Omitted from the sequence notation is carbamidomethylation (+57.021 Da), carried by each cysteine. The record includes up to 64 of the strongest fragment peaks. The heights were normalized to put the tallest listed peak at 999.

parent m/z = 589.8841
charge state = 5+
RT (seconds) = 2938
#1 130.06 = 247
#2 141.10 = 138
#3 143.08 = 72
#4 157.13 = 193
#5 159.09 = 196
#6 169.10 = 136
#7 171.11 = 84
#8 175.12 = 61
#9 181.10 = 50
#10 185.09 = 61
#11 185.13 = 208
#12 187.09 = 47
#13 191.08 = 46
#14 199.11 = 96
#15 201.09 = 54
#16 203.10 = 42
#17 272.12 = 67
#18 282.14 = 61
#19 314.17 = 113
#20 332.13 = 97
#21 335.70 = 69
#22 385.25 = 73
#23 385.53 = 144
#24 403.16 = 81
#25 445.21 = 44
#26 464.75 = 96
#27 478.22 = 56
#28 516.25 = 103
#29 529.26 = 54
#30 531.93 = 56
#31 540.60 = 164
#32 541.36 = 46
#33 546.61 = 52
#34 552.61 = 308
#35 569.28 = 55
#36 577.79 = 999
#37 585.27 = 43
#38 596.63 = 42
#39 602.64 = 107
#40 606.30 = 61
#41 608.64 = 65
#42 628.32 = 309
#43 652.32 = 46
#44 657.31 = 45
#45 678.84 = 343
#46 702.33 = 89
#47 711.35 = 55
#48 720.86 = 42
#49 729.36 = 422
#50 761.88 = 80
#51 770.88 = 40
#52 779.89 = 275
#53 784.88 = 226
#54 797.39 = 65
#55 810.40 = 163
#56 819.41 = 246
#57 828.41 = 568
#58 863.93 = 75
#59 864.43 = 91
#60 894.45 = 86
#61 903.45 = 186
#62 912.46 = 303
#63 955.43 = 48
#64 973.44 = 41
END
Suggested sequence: LAEMAWTTSMPAPTTTTPEEEERPLR, almost certain
Modifications: none | Elemental formula: C126H201N33O44S2 | Theoretical neutral mass: 2944.3947 Da | Precursor mass error: -3.6 ppm | Matched intensity: 78% | Organism: Homo sapiens | Measured neutral mass: 2944.384 Da
Marked peaks: internal-PA-CO at 141.10, a2 at 157.13, immonium W at 159.09, internal-PA at 169.10, internal-PT-CO at 171.11, y1 at 175.12, internal-PT-H2O at 181.10, internal-TT-H2O at 185.09, b2 at 185.13, internal-PT at 199.11, internal-AE at 201.09, internal-TT at 203.10, b3 at 314.17, internal-AEM at 332.13, y5++ at 335.70, y3 at 385.25, y9+++ at 385.53, internal-AEMA at 403.16, b4 at 445.21, y7++ at 464.75, b5 at 516.25, y8++ at 529.26, y4 at 541.36, y14+++ at 552.61, y9-NH3++ at 569.28, y9++ at 577.79, y16+++ at 608.64, y10++ at 628.32, y17+++ at 652.32, y11++ at 678.84, b6 at 702.33, y12++ at 729.36, y13-H2O++ at 770.88, y13++ at 779.89, y14-H2O++ at 819.41, y14++ at 828.41, y15++ at 863.93, y15++ M+1 at 864.43, y16-H2O++ at 903.45, y16++ at 912.46, b9-H2O at 973.44

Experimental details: Biological source: Homo sapiens. Digestion of the proteins employed trypsin. The data were collected using HCD fragmentation.